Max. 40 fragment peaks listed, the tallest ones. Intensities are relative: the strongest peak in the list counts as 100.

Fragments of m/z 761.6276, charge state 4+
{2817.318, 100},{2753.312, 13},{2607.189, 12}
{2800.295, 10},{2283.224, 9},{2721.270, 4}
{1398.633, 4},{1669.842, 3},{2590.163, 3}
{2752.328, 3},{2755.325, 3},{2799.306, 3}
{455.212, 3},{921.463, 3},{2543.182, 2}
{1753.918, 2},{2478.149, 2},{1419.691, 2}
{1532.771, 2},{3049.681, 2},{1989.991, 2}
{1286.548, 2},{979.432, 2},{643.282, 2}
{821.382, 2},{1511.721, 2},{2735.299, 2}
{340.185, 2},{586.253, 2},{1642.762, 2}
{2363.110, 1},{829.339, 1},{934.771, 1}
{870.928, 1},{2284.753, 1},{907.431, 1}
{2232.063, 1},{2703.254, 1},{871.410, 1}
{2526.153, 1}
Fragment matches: 979.432 [y8], 1419.691 [y12], 1532.771 [y13], 1669.842 [y14], 870.928 [y15++], 921.463 [y16++], 2232.063 [y19], 2363.110 [y20], 2478.149 [y21], 2607.189 [y22], 907.431 [y23+++], 2817.318 [y24], 1511.721 [b13], 2543.182 [y22-CH4SO], 2590.163 [y22-NH3], 2703.254 [y23-NH3], 2753.312 [y24-CH4SO], 2799.306 [y24-H2O], 2800.295 [y24-NH3], 340.185 [int(PLE)], 455.212 [int(PLED)], 586.253 [int(PLEDM)]
Putative IDs: {"IIPLEDMNEFTAHILEVVNSHM(ox)M(ox)LSK": "90%"}
PTMs: oxidation on M22 and oxidation on M23; Calculated monoisotopic mass: 3042.4865 Da; Bond coverage: 12 of 25; Organism: Mus musculus; Residues the ladder does not order: N8-F10, L15-V18, N19-K26

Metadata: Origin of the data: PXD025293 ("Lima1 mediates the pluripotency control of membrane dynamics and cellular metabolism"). Material from Mus musculus was analysed. Proteins were digested with trypsin. What were the spectra measured on? timsTOF Pro. The software merged each recognised isotope cluster into one peak at charge 1.